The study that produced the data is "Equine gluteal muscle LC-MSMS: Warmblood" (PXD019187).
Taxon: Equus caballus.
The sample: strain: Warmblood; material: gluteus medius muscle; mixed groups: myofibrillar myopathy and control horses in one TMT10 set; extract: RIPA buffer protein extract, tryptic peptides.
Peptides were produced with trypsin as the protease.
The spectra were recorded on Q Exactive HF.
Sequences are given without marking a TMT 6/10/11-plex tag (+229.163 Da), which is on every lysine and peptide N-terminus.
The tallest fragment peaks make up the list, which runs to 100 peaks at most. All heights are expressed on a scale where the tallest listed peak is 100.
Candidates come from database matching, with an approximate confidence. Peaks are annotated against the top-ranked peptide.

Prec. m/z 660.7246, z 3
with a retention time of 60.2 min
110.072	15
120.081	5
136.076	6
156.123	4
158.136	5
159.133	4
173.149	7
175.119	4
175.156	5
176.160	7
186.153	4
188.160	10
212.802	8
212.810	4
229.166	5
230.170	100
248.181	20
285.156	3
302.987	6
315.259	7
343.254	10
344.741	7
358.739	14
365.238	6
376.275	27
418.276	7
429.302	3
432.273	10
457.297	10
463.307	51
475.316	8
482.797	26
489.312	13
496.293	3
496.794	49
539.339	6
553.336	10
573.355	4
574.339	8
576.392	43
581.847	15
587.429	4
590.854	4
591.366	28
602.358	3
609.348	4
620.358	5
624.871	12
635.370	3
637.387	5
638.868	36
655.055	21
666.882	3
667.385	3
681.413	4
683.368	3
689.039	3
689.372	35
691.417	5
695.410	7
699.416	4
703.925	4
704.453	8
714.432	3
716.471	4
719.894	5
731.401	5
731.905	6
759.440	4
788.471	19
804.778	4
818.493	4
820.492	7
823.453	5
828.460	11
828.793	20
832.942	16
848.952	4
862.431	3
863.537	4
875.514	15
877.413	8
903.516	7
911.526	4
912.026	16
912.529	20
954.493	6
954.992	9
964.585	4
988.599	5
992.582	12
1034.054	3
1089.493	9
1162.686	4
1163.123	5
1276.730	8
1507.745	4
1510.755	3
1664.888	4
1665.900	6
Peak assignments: y1 = 376.275, y2 = 463.307, y3 = 591.366, y4 = 704.453, y5 = 818.493, y6 = 875.514, y7 = 988.599, b1 = 587.429, b2 = 716.471, b2^2 = 358.739, b3 = 863.537, b3^2 = 432.273, b4 = 992.582, b4^2 = 496.794, b5^2 = 553.336, b6 = 1162.686, b6^2 = 581.847, b7 = 1276.730, b7^2 = 638.868, b8^2 = 695.410, b9^2 = 759.440, y3-H2O = 573.355, y3-NH3 = 574.339, a4 = 964.585, prec-NH3^3 = 655.055, IGN internal = 285.156, imm F = 120.081, intact tag = 230.170
Likeliest peptide: KEFEIGNLQSK (very high, 99%)
Chemical formula: C81[13C]12H153N18[15N]3O25 | Precursor error: -7.1 ppm | Cleavages seen: 10 of 10 | Observed mass: 1979.152 Da | Residues whose order the peaks leave open: none